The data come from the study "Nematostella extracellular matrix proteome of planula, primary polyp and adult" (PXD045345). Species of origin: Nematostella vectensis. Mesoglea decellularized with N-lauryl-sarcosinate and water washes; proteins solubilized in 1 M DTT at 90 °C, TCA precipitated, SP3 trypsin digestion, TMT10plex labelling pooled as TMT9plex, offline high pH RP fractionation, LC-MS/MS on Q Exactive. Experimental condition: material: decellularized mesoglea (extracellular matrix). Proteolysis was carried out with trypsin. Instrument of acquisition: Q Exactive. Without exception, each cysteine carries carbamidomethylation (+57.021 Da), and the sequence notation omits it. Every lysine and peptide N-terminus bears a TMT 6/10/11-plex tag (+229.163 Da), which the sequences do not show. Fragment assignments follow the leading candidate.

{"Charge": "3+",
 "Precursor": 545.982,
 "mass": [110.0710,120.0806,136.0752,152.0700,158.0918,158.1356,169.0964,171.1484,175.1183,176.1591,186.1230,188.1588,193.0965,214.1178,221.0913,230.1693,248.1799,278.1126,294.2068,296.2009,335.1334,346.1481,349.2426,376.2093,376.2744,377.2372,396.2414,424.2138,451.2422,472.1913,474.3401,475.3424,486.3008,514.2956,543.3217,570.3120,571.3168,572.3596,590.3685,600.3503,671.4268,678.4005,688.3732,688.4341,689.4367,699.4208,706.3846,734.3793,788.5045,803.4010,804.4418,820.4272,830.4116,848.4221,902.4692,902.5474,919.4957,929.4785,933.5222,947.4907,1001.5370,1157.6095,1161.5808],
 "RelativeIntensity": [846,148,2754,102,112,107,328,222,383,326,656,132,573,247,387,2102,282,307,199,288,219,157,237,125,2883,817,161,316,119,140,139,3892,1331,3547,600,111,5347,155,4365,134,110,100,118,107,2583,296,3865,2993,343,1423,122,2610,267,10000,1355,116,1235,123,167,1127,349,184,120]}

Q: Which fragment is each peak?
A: immonium H = 110.0710, immonium F = 120.0806, immonium Y = 136.0752, internal NV-CO = 186.1230, internal GY-CO = 193.0965, internal NV = 214.1178, internal GY = 221.0913, cleaved tag = 230.1693, internal YN = 278.1126, internal GYN = 335.1334, a1 = 349.2426, y1 = 376.2744, b1 = 377.2372, internal HGYN = 472.1913, y2 = 475.3424, a2 = 486.3008, b2 = 514.2956, a3 = 543.3217, b3 = 571.3168, y3-H2O = 572.3596, y3 = 590.3685, y4-H2O = 671.4268, y4 = 689.4367, a4 = 706.3846, b4 = 734.3793, y5 = 788.5045, a5 = 820.4272, b5-H2O = 830.4116, b5 = 848.4221, y6 = 902.5474, a6 = 919.4957, b6-H2O = 929.4785, b6 = 947.4907, b8 = 1161.5808

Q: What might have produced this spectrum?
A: FHGYNVVDVK 99%